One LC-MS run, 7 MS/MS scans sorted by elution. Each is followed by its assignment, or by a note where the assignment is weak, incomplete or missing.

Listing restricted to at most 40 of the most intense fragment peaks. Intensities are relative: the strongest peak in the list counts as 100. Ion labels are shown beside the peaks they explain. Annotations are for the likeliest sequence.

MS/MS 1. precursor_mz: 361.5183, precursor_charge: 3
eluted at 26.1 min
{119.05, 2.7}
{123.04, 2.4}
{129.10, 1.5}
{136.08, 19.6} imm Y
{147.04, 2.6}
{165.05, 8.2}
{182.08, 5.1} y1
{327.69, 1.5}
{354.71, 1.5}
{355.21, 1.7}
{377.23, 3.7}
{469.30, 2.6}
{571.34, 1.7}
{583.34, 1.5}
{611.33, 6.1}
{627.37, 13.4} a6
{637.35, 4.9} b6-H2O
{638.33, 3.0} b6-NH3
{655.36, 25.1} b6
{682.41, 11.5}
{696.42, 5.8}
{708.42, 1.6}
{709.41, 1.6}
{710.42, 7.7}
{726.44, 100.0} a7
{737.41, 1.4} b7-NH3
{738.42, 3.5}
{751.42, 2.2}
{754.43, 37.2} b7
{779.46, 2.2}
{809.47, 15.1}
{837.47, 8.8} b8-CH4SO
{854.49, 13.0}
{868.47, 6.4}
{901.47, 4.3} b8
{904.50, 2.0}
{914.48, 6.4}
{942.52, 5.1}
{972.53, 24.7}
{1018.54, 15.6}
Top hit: SPRRGTVM(ox)Y (90%)
Mods: oxidation on M8; Matched intensity: 58%; Backbone bonds with an ion: 3 of 8; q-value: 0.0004; Precursor neutral mass: 1081.533 Da

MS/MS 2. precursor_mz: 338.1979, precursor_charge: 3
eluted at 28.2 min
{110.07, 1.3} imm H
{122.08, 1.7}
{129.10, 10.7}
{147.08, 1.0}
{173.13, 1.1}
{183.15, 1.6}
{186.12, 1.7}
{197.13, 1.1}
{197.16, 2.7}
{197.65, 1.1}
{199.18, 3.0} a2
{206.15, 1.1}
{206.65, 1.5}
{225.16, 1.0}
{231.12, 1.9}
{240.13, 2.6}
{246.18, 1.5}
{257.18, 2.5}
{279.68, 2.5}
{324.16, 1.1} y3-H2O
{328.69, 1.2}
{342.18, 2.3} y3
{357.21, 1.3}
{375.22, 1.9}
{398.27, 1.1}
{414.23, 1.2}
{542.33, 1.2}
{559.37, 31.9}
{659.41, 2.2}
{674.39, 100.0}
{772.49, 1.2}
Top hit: ILSSAAKHSV (60%)
Precursor neutral mass: 1011.572 Da

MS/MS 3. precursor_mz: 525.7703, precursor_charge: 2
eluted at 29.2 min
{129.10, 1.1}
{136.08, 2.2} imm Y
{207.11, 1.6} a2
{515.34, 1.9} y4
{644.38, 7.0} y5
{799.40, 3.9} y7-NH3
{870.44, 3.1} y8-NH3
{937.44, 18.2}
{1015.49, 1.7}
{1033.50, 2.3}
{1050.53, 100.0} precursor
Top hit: YAGDERRAL (90%)
Mods: none; Matched intensity: 84%; Backbone bonds with an ion: 2 of 8; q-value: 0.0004; Precursor neutral mass: 1049.526 Da

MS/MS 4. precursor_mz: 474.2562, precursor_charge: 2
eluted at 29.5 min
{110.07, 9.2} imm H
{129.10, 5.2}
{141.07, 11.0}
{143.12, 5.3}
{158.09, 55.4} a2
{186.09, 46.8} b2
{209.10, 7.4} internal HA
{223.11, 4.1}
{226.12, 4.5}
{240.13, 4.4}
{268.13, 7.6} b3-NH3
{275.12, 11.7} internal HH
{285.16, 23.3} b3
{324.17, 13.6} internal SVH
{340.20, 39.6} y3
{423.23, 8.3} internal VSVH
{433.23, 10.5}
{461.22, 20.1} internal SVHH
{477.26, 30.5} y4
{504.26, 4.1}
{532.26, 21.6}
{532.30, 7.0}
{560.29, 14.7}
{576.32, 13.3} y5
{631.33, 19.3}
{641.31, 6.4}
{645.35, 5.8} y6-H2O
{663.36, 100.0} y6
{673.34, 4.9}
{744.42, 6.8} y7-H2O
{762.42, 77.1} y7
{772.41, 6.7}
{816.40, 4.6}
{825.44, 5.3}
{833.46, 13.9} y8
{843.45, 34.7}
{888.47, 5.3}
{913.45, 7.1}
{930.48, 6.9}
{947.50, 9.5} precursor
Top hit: NAVSVHHAL (99%)
Mods: none; Matched intensity: 72%; Backbone bonds with an ion: 6 of 8; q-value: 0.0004; Precursor neutral mass: 946.498 Da

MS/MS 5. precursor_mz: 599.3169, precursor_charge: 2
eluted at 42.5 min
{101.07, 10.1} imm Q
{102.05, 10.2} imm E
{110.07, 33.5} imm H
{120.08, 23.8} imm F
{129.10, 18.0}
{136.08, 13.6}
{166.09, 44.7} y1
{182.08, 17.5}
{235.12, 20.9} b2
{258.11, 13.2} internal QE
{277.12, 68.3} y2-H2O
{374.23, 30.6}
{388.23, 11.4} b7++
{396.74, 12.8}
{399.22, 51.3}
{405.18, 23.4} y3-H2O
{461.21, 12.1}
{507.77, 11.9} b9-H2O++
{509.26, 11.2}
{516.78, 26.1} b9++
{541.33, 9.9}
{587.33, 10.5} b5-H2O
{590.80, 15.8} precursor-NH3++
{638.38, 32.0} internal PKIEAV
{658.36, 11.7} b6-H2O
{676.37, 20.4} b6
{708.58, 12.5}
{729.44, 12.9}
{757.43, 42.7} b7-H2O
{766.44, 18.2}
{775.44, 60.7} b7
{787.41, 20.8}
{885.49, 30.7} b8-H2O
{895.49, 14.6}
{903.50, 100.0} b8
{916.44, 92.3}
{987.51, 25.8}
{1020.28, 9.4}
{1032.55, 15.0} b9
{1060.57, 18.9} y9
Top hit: HPKIEAVQEF (99%)
Mods: none; Matched intensity: 63%; Backbone bonds with an ion: 6 of 9; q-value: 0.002; Precursor neutral mass: 1196.619 Da

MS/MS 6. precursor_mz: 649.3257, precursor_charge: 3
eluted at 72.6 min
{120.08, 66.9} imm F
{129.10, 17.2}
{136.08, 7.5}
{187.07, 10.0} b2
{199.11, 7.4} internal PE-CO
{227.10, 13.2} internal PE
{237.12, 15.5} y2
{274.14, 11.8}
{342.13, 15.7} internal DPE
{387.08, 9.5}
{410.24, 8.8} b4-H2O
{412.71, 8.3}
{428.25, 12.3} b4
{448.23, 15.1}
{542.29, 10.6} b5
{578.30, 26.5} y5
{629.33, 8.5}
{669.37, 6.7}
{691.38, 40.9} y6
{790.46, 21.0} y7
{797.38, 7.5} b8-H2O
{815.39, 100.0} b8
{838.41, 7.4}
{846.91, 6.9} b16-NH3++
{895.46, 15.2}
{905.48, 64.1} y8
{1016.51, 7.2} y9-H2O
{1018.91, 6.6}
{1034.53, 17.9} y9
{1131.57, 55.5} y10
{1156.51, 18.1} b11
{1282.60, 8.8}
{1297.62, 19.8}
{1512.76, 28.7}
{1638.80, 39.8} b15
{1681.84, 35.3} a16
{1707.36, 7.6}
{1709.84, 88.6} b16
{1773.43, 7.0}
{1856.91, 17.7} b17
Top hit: GEKLNGTDPEDVIRNAFA (99%)
Mods: none; Matched intensity: 79%; Backbone bonds with an ion: 12 of 17; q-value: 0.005; Precursor neutral mass: 1944.955 Da

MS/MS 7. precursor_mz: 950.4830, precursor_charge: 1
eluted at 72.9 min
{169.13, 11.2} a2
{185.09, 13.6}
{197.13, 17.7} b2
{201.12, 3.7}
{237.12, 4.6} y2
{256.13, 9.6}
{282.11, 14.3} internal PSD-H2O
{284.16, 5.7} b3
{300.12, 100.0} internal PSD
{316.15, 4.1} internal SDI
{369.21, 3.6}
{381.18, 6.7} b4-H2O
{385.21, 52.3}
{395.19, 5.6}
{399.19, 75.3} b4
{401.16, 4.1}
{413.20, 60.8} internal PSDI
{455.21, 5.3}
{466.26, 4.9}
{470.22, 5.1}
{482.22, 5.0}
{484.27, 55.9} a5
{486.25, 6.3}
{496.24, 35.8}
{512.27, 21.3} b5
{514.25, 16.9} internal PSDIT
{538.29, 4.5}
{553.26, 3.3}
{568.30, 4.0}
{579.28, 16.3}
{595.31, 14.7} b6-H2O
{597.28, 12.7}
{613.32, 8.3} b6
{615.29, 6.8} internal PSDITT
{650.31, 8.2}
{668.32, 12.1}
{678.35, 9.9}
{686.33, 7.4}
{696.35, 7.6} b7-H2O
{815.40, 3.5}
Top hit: VPSDITTAF (99%)
Mods: none; Matched intensity: 65%; Backbone bonds with an ion: 6 of 8; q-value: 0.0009; Precursor neutral mass: 949.476 Da

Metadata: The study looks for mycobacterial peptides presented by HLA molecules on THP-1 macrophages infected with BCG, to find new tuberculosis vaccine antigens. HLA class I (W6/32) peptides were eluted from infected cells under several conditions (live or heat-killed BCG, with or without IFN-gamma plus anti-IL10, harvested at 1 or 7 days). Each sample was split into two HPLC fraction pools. Experimental condition: organism: Homo sapiens infected with Mycobacterium bovis BCG; strain: THP-1; material: macrophage-like cells (PMA-differentiated); treatment: infection with BCG-GFP; extract: HLA class I-bound peptides (W6/32 immunoprecipitation); fraction: pooled odd HPLC fractions. Measurement was carried out with no protease digestion. Instrument = Orbitrap Fusion Lumos.